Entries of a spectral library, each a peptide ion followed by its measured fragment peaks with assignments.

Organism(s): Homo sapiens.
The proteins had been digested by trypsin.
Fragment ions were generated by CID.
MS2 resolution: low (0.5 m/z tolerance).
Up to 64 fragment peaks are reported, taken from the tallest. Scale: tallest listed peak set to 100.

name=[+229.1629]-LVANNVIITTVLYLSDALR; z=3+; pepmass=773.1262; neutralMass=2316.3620
#m/z (Th), height, assignment
288.13, 7, y2
294.12, 6, 
321.05, 6, 
359.22, 12, y3
376.10, 10, 
446.16, 7, 
467.26, 11, 
474.20, 69, y4
475.31, 23, y4 iso1
505.42, 7, 
525.03, 7, 
533.93, 9, b8++
541.28, 6, 
548.27, 8, 
549.47, 5, 
561.20, 38, y5
562.18, 14, y5 iso1
567.22, 13, y10-NH3++ or y10-H2O++
575.39, 6, 
583.20, 6, 
616.73, 14, 
617.35, 12, y11-H2O++
626.14, 12, y11++ or b10-H2O++
641.08, 6, 
643.13, 7, 
645.08, 6, 
647.60, 7, 
648.35, 67, 
658.30, 5, 
673.16, 7, 
674.23, 29, y6
675.62, 100, b11-H2O++
683.52, 7, 
684.31, 10, b11++
685.03, 10, 
690.10, 5, 
699.33, 8, 
700.40, 6, 
709.54, 5, 
711.07, 8, 
713.17, 14, 
719.34, 10, 
727.35, 7, 
737.17, 23, 
741.09, 59, b12++
742.18, 6, 
749.48, 5, 
755.32, 91, 
756.37, 6, 
758.23, 5, 
764.72, 7, 
822.79, 54, b13++
837.35, 31, y7
838.30, 19, y7 iso1
841.32, 6, 
878.53, 7, 
879.48, 43, b14++
922.97, 64, b15++
950.43, 29, y8
951.41, 19, y8 iso1
953.71, 7, 
1016.07, 26, b17++
1050.43, 6, 
1073.11, 5, 
Certainty: firm, 99%

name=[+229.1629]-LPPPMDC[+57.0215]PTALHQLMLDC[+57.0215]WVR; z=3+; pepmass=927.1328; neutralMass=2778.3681
#m/z (Th), height, assignment
343.24, 38, b1
376.24, 24, 
538.14, 27, 
620.12, 43, y4
679.18, 16, y10++
735.34, 22, y5
744.86, 14, 
780.04, 13, 
780.82, 12, 
803.93, 12, 
808.27, 14, 
813.01, 15, y13-H2O++ or y20+++
840.22, 11, 
844.36, 33, b13++
845.26, 17, 
848.23, 18, y6
849.35, 10, y6 iso1
859.42, 10, 
860.78, 11, 
866.65, 12, 
868.08, 11, 
870.23, 11, y14++
871.16, 10, 
876.86, 13, 
878.12, 16, 
880.36, 36, b6
881.44, 10, b6 iso1
882.37, 11, 
886.04, 14, 
888.12, 15, 
889.70, 10, 
891.24, 15, 
894.06, 31, 
895.35, 13, 
897.34, 12, 
900.55, 69, b14++
903.26, 10, 
905.12, 10, 
906.03, 17, 
907.45, 12, 
909.51, 66, 
910.83, 14, 
912.21, 13, 
913.60, 16, 
915.05, 33, 
915.81, 11, 
918.11, 23, 
942.06, 11, 
950.42, 33, y15++
966.38, 10, b15++
979.29, 26, y7
1024.15, 10, 
1040.39, 24, b7
1080.66, 37, b17++
1092.49, 27, y8
1122.16, 12, y18++
1170.69, 10, y19++
1202.29, 10, 
1219.10, 100, y20++
1220.37, 51, y9
1221.55, 11, y9 iso1
1357.54, 25, y10
1358.76, 14, 
1422.78, 16, b11
Certainty: firm, 99%

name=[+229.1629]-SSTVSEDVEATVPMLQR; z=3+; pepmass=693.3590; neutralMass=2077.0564
#m/z (Th), height, assignment
332.16, 2, 
376.30, 6, 
416.34, 2, 
449.33, 2, 
468.46, 3, 
505.32, 2, b3
508.74, 2, 
517.92, 13, b8++
523.15, 2, 
546.08, 9, 
560.25, 4, 
562.17, 2, 
563.32, 2, 
573.28, 2, 
582.45, 16, b9++
602.58, 13, 
604.26, 10, b4
608.46, 2, 
617.88, 17, b10++
619.26, 3, 
620.41, 3, 
628.32, 2, 
644.30, 96, y5
645.40, 18, y5 iso1
646.40, 3, 
648.30, 2, 
649.43, 2, 
654.24, 3, 
657.45, 2, 
658.46, 3, 
659.46, 35, b11-H2O++
661.40, 11, 
663.08, 3, 
666.31, 2, 
668.41, 21, b11++
671.23, 4, 
672.35, 3, 
673.44, 3, 
674.56, 2, 
675.59, 12, 
677.04, 3, 
678.24, 3, 
679.99, 3, 
681.82, 8, 
684.54, 14, 
708.92, 100, b12-H2O++
717.91, 8, b12++
721.38, 2, 
743.31, 9, y6
744.36, 2, y6 iso1
766.32, 2, b13++
820.23, 3, 
823.74, 3, 
841.91, 2, 
844.40, 9, y7
897.36, 2, 
915.35, 4, y8
935.51, 8, b7
1009.96, 3, 
1026.47, 3, y9-H2O
1034.38, 6, b8
1044.45, 2, y9
1228.57, 2, 
1317.74, 2, 
Certainty: firm, 99%

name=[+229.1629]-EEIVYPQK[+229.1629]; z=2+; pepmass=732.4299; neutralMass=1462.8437
#m/z (Th), height, assignment
230.11, 6, 
331.22, 2, a1
359.15, 6, 
376.27, 12, y1
377.28, 3, y1 iso1
426.19, 3, 
433.33, 2, 
438.18, 8, 
439.42, 3, 
456.22, 100, 
457.18, 2, 
460.23, 3, a2
473.26, 5, 
488.22, 18, b2
489.16, 2, b2 iso1
504.29, 3, y2
544.56, 2, 
560.26, 3, 
561.26, 2, 
562.95, 4, 
571.21, 8, 
573.24, 4, a3
583.10, 2, 
585.16, 3, 
600.54, 4, 
601.27, 65, y3 or b3
602.32, 7, 
632.90, 7, 
654.12, 3, 
656.12, 2, 
672.29, 3, 
678.32, 3, 
686.34, 3, 
699.28, 3, 
700.39, 37, b4
702.29, 2, 
704.28, 4, 
710.29, 3, 
714.36, 11, 
715.76, 8, 
720.94, 3, 
723.54, 17, precursor-H2O++
764.30, 25, y4
765.33, 3, y4 iso1
808.30, 7, 
810.66, 2, 
817.98, 4, 
835.39, 3, a5
863.32, 41, y5 or b5
864.38, 6, 
893.34, 3, 
894.38, 18, 
976.49, 8, y6
992.41, 3, 
1008.25, 6, 
1009.41, 94, 
1088.47, 5, 
1105.58, 6, y7
1234.57, 2, 
1305.65, 4, 
1306.63, 8, 
1307.63, 8, 
1308.67, 5, 
1309.80, 3, 
Certainty: firm, 99%